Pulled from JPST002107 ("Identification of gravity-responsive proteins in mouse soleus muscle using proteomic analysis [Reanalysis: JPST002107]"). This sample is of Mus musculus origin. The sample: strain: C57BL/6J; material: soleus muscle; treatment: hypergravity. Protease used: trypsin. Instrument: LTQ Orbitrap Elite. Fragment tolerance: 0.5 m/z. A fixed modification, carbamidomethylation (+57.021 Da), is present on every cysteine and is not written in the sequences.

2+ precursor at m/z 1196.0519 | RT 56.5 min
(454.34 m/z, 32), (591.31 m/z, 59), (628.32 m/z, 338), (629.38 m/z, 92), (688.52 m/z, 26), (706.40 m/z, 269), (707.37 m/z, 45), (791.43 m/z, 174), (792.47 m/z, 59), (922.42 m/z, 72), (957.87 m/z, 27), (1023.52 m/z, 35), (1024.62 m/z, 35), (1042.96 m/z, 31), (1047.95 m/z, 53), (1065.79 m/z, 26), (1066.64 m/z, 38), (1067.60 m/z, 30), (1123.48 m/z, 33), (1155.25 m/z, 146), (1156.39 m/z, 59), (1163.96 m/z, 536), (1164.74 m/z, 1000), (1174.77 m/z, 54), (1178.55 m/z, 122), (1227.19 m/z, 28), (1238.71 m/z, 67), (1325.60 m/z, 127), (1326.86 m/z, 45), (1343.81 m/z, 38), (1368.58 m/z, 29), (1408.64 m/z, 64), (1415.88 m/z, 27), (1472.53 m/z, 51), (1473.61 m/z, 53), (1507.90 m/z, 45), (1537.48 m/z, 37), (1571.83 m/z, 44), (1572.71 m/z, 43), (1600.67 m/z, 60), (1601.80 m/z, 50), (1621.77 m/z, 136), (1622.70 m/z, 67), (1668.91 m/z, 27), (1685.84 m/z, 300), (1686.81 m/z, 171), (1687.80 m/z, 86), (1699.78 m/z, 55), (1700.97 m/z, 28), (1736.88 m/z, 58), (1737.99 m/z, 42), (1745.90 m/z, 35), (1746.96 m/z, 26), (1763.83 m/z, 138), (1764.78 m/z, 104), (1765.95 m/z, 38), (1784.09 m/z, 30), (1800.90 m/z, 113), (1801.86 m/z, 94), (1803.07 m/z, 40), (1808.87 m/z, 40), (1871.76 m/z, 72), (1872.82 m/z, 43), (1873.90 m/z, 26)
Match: KDLYAN[Deamidated]NVM[Oxidation]SGGTTMYPGIADR (probable, 85%) / KDLYANN[Deamidated]VM[Oxidation]SGGTTMYPGIADR (outside chance, 15%)
Mods: deamidation on N6 and oxidation on M9 | Formula: C101H159N27O36S2 | Error: +0.4 ppm | Cleavages seen: 11 of 21 | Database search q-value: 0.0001 | Organism: Mus musculus | Precursor neutral mass: 2390.089 Da | Residues the ladder does not order: K1-Y4, G11-T13, P17-R22
Fragment annotation, taking the likeliest candidate:
(454.34 m/z, 32) [?], (591.31 m/z, 59) [b5], (628.32 m/z, 338) [y6], (629.38 m/z, 92) [y6 isotope], (688.52 m/z, 26) [?], (706.40 m/z, 269) [b6], (707.37 m/z, 45) [b6 isotope], (791.43 m/z, 174) [y7], (792.47 m/z, 59) [?], (922.42 m/z, 72) [y8], (957.87 m/z, 27) [?], (1023.52 m/z, 35) [y9], (1024.62 m/z, 35) [?], (1042.96 m/z, 31) [?], (1047.95 m/z, 53) [?], (1065.79 m/z, 26) [?], (1066.64 m/z, 38) [b9], (1067.60 m/z, 30) [b9 isotope], (1123.48 m/z, 33) [?], (1155.25 m/z, 146) [?], (1156.39 m/z, 59) [?], (1163.96 m/z, 536) [?], (1164.74 m/z, 1000) [?], (1174.77 m/z, 54) [?], (1178.55 m/z, 122) [?], (1227.19 m/z, 28) [?], (1238.71 m/z, 67) [y12], (1325.60 m/z, 127) [y13], (1326.86 m/z, 45) [?], (1343.81 m/z, 38) [?], (1368.58 m/z, 29) [b13], (1408.64 m/z, 64) [?], (1415.88 m/z, 27) [?], (1472.53 m/z, 51) [y14], (1473.61 m/z, 53) [y14 isotope], (1507.90 m/z, 45) [?], (1537.48 m/z, 37) [?], (1571.83 m/z, 44) [y15], (1572.71 m/z, 43) [?], (1600.67 m/z, 60) [b15], (1601.80 m/z, 50) [b15 isotope], (1621.77 m/z, 136) [?], (1622.70 m/z, 67) [?], (1668.91 m/z, 27) [?], (1685.84 m/z, 300) [y16], (1686.81 m/z, 171) [y16 isotope], (1687.80 m/z, 86) [?], (1699.78 m/z, 55) [?], (1700.97 m/z, 28) [?], (1736.88 m/z, 58) [?], (1737.99 m/z, 42) [?], (1745.90 m/z, 35) [b16-H2O], (1746.96 m/z, 26) [b16-H2O isotope], (1763.83 m/z, 138) [b16], (1764.78 m/z, 104) [b16 isotope], (1765.95 m/z, 38) [?], (1784.09 m/z, 30) [?], (1800.90 m/z, 113) [y17], (1801.86 m/z, 94) [y17 isotope], (1803.07 m/z, 40) [?], (1808.87 m/z, 40) [?], (1871.76 m/z, 72) [y18], (1872.82 m/z, 43) [y18 isotope], (1873.90 m/z, 26) [?]